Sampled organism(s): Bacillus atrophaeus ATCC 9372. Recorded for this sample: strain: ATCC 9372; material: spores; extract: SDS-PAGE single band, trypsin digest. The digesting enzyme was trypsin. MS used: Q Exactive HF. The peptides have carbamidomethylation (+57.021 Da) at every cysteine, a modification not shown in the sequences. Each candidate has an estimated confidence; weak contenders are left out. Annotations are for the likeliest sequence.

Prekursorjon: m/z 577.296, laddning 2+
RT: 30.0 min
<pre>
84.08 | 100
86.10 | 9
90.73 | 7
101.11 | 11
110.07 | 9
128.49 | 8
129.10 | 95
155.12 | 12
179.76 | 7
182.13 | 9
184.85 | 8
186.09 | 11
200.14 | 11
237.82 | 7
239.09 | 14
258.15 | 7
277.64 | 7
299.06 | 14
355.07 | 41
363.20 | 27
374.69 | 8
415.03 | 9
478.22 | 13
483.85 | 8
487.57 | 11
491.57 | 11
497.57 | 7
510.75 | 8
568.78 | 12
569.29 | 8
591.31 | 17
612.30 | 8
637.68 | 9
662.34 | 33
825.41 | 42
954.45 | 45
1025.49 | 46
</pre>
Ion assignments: y3 +TSR (363.20); y4 +D (478.22); y5 +I (591.31); y6 +A (662.34); y7 +Y (825.41); y8 +E (954.45); y9 +A (1025.49); b2 +KA (200.14); b2-H2O (182.13); a1 (101.11); precursor-NH3++ (568.78); immonium K-NH3 (84.08); immonium L/I (86.10)
Putative peptide: KAEYAIDTSR (0.99)
Modifications: none
Formula: C49H80N14O18
Share of listed intensity explained: 53%
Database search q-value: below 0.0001
Taxon: Bacillus atrophaeus